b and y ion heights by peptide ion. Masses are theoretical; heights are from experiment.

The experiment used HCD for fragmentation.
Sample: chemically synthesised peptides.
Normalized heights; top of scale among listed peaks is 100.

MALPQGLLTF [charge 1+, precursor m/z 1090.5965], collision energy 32
166.086	7	y1+
203.085	22	b2+
267.134	16	y2+
316.169	25	b3+
380.218	8	y3+
598.302	63	b6+
711.386	41	b7+
775.435	100	y7+
824.470	10	b8+
888.519	9	y8+
925.518	7	b9+

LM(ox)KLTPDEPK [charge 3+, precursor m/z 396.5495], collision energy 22
147.113	5	y1+
244.166	52	y2+
251.657	1	b4++
261.127	5	b2+
293.148	65	y5++
302.180	26	b5++
343.671	6	y6++
350.707	2	b6++
373.208	5	y3+
389.222	5	b3+
408.220	8	b7++
464.261	14	y8++
472.742	17	b8++
488.235	13	y4+
502.306	5	b4+
521.268	1	b9++
537.779	53	y9++
585.288	100	y5+
603.353	15	b5+
686.336	6	y6+
799.420	4	y7+
815.433	1	b7+
944.476	1	b8+

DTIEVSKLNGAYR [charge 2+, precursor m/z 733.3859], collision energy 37
175.119	21	y1+
217.082	39	b2+
330.166	22	b3+
338.182	3	y2+
411.235	6	y7++
454.751	5	y8++
459.209	29	b4+
466.241	43	y4+
504.285	4	y9++
558.277	6	b5+
568.807	2	y10++
580.284	29	y5+
625.349	3	y11++
645.309	2	b6+
693.368	46	y6+
821.463	28	y7+
908.495	100	y8+
1007.563	56	y9+
1136.606	51	y10+
1249.690	7	y11+

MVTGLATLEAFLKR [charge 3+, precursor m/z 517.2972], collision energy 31
175.119	8	y1+
231.116	31	b2+
282.187	2	y4++
303.214	4	y2+
317.705	3	y5++
332.164	4	b3+
382.227	2	y6++
389.185	1	b4+
416.298	6	y3+
438.769	4	y7++
489.293	11	y8++
502.269	1	b5+
524.811	25	y9++
563.366	10	y4+
573.307	1	b6+
581.353	12	y10++
609.864	27	y11++
634.404	18	y5+
660.388	100	y12++
674.354	1	b7+
709.922	15	y13++
763.446	25	y6+
876.530	16	y7+
977.578	19	y8+
1048.615	14	y9+
1161.699	1	y10+
1218.720	1	y11+

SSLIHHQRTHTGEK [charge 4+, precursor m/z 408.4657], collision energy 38
147.113	100	y1+
175.071	28	b2+
276.155	27	y2+
286.145	9	y5++
333.177	23	y3+
365.188	8	y9+++
410.874	43	y10+++
434.225	44	y4+
448.569	6	y11+++
478.749	28	y8++
547.279	95	y9++
571.283	10	y5+
615.808	44	y10++
672.350	14	y11++
956.491	39	y8+
1093.550	31	y9+

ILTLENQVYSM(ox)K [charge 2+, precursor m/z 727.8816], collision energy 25
147.113	10	y1+
227.175	100	b2+
294.148	13	y2+
328.223	59	b3+
381.180	74	y3+
441.307	7	b4+
443.210	1	y7++
507.732	7	y8++
544.244	67	y4+
564.274	12	y9++
570.350	12	b5+
614.798	67	y10++
643.312	27	y5+
671.340	20	y11++
684.393	4	b6+
771.371	16	y6+
812.451	7	b7+
885.413	57	y7+
911.520	10	b8+
1014.456	74	y8+
1074.583	6	b9+
1127.540	39	y9+
1161.615	1	b10+
1228.588	100	y10+
1308.650	1	b11+
1341.672	6	y11+